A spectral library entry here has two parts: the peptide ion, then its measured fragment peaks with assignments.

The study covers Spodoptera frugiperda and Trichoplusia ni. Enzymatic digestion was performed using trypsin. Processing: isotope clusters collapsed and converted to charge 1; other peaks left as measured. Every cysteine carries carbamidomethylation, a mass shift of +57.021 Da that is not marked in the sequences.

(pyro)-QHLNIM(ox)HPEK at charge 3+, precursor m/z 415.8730
120.0808 15
125.0703 13
129.1025 58 y(1)-H2O
130.0863 29 y(1)-NH3
136.0757 16
147.1127 49 y(1)
147.1975 12
157.7873 13
172.1164 12
175.1197 27
188.9244 12
190.4954 11
191.4906 11
199.1080 17
200.1396 26
204.0752 15
218.1419 13
219.1331 16
221.1041 182 a(2)
227.1021 64
235.1192 26
249.0982 267 b(2)
255.6381 19 y(4)++
258.1441 27 y(2)-H2O
276.1564 24 y(2)
281.1607 15
315.1264 13
321.1807 16
326.9652 26
327.9693 54
329.1561 16 y(5)++
344.9762 587
345.9770 999
355.2007 23 y(3)-H2O
362.1812 73 b(3)
373.2089 201 y(3)
394.5397 20 parent-CH4SO+++
400.0044 26
431.2012 17
448.2325 28 a(4)
476.2255 209 b(4)
492.2568 27 y(4)-H2O
510.2688 22 y(4)
561.3119 27 a(5)
589.3085 75 b(5)
593.3007 25 y(5)-CH4SO
600.2709 18
772.2693 14
831.3754 16
Posterior probability: 99%

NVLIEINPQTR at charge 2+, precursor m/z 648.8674
127.0863 18
129.1025 300
129.9260 11
136.0756 45
141.1023 28
147.1124 56
154.9545 11
156.6459 11
159.0919 23
169.0979 17
175.1184 50 y(1)
178.2099 40
180.4017 13
186.1239 547 a(2)
194.4748 12
197.1283 14
199.1810 87 int. LI-CO
201.1235 61
214.1187 460 b(2)
226.1189 25 int. PQ
227.1737 22 int. LI
243.1334 15 int. IE
262.1404 23
282.1815 14
299.2090 21 a(3)
310.1778 20 b(3)-NH3
327.1630 24
327.2033 421 b(3)
340.1591 32 int. NPQ
356.2209 18 int. LIE
398.1954 17
426.7061 18
440.2844 44 b(4)
453.2454 25 int. INPQ
469.7527 21
471.2711 15
483.7553 13
484.2493 71 y(4)-NH3
501.2780 207 y(4)
566.3272 51
569.3291 22 b(5)
615.3215 268 y(5)
632.3138 16
715.4253 15
728.4075 311 y(6)
795.4198 14
839.4310 69 y(7)-H2O
857.4491 999 y(7)
940.5486 373
955.4409 24
970.5352 970 y(8)
1069.6475 99
1083.6173 930 y(9)
Posterior probability: 99%

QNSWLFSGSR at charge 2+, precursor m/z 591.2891
120.0803 28 immonium F
129.1021 79
136.0760 134
141.1025 19
147.1124 38
148.2148 16
153.1023 42
154.1435 14
154.3203 15
159.0923 179 immonium W
169.7062 16
175.1192 72 y(1)
181.0614 32
183.1493 21
192.1017 35
197.1051 32
198.0879 81
225.0982 114 b(2)-H2O
226.0807 138 b(2)-NH3
228.1143 24
237.1229 28
243.1092 127 b(2)
243.1339 21
246.1237 22 int. SW-CO
259.8701 19
274.1187 40 int. SW
290.6102 19
297.1558 21
312.1306 91 b(3)-H2O
313.1170 22 b(3)-NH3
319.1724 76 y(3)
330.1411 67 b(3)
406.2040 288 y(4)
413.1705 27
453.1905 38
454.1750 100
471.1994 194
481.1840 153
482.1717 32
499.1945 108 b(4)-NH3
518.2391 27
526.7820 33
527.2360 20
553.2740 897 y(5)
567.2710 27
573.2868 40
576.2857 31
588.3132 22
666.3577 778 y(6)
674.3470 24
754.3872 68
804.9067 40
852.4367 353 y(7)
939.4686 615 y(8)
1028.5100 30
1053.5101 106 y(9)
1054.5269 33
1142.6869 22
1143.6279 27
1146.5393 142
1163.5608 999
1181.5826 299
Posterior probability: 99%

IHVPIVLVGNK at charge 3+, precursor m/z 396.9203
120.0811 74
122.4508 47
129.1025 269 y(1)-H2O
147.1131 122 y(1)
157.1332 71
173.1284 104
173.9843 66
185.1651 160
211.8716 82
240.1341 102
244.1290 90 y(2)-NH3
247.7296 70
251.1504 701 b(2)
261.1558 127 y(2)
268.1306 96
318.1774 453 y(3)
350.2189 999 b(3)
362.1825 327
417.2486 484 y(4)
530.3335 507 y(5)
560.3579 304 b(5)
659.4330 83 b(6)
728.6483 80
Posterior probability: 99%

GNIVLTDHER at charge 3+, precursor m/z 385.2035
127.0504 161
129.1024 59
130.0863 29
142.1228 31
144.0770 24 a(2)
145.0614 37
147.1128 53
155.0454 124 b(2)-NH3
155.1185 33
166.0864 29
172.0721 227 b(2)
175.1192 129 y(1)
183.1132 109
185.1652 256 int. IV-CO
187.1447 66 int. LT-CO
195.1132 24
200.1400 28
201.1236 118
202.1082 31
213.1598 92 int. IV
215.1396 52 int. LT
221.1140 76 y(3)++
225.0438 21
240.1344 354
253.0931 36 int. DH
257.1611 25 a(3)
260.0879 35
260.1973 27
268.1291 29 b(3)-NH3
285.1562 25 b(3)
304.1617 68 y(2)
339.2037 178
365.1720 22
424.1944 23 y(3)-NH3
435.2281 27 y(7)++
437.2163 20
441.2205 472 y(3)
470.1478 24
477.2501 44
485.2866 17
529.3490 35
539.2231 27 y(4)-NH3
556.2476 405 y(4)
574.2691 24
585.3751 102
592.2773 56
613.2691 30
639.2841 59 y(5)-H2O
639.2906 38
640.2740 51 y(5)-NH3
642.4278 31
657.2958 999 y(5)
667.2788 65
668.4471 57
729.3359 141
752.3647 50 y(6)-H2O
752.3740 30
753.3552 26 y(6)-NH3
769.5400 137
770.3801 658 y(6)
866.3963 107
869.4478 50 y(7)
906.3586 33
1165.5427 92
Posterior probability: 99%

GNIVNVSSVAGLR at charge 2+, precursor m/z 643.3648
121.7384 17
129.1027 25
133.1984 22
136.0757 26
140.0861 20
155.0450 26 b(2)-NH3
172.0719 321 b(2)
175.1187 51 y(1)
185.1642 30
214.1186 57 int. VN
215.1391 116
217.1357 26
240.1372 24
243.1340 30
244.1655 174
257.1619 93 a(3)
285.1559 294 b(3)
339.2035 34
354.1750 35
398.2401 250
399.2420 449
416.2614 52 y(4)
453.2461 29
573.2582 38
580.3137 34 b(6)-NH3
597.3340 39 b(6)
602.3671 95 y(6)
689.3951 659 y(7)
713.0757 32
788.4575 193 y(8)
789.4767 36
852.3544 32
854.3179 31
868.4427 26
902.5065 999 y(9)
1001.5716 559 y(10)
1073.5659 31
Posterior probability: 90%
Competing matches: GNIVNVSSVAGIR 5%